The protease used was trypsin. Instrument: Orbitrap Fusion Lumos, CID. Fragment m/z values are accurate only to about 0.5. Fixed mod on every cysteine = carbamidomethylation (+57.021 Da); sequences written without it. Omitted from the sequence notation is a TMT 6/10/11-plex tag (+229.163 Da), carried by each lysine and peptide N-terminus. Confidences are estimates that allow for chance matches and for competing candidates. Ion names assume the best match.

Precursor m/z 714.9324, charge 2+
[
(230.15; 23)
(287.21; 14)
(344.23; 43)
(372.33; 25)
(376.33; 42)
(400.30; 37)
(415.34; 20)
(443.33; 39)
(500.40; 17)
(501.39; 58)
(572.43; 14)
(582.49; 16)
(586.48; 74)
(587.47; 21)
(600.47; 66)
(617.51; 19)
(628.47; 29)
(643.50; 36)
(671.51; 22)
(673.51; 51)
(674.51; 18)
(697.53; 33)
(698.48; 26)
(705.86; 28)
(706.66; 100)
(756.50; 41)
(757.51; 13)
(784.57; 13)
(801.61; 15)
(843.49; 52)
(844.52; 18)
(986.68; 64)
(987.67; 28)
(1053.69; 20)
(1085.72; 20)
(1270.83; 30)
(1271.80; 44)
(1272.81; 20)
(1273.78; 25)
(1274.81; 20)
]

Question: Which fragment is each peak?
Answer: 376.33 y1; 586.48 y3; 673.51 y4; 801.61 y5; 986.68 y7; 1085.72 y8; 344.23 b1; 443.33 b2; 500.40 b3; 628.47 b4; 756.50 b5; 843.49 b6; 1053.69 b8; 784.57 y5-NH3; 415.34 a2; 705.86 precursor-H2O++; 587.47 y3 isotope; 674.51 y4 isotope; 757.51 b5 isotope; 844.52 b6 isotope; 987.67 y7 isotope

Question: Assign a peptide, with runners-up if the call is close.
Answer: NVGQQSPLK [confident]

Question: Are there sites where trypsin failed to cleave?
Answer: No missed cleavages.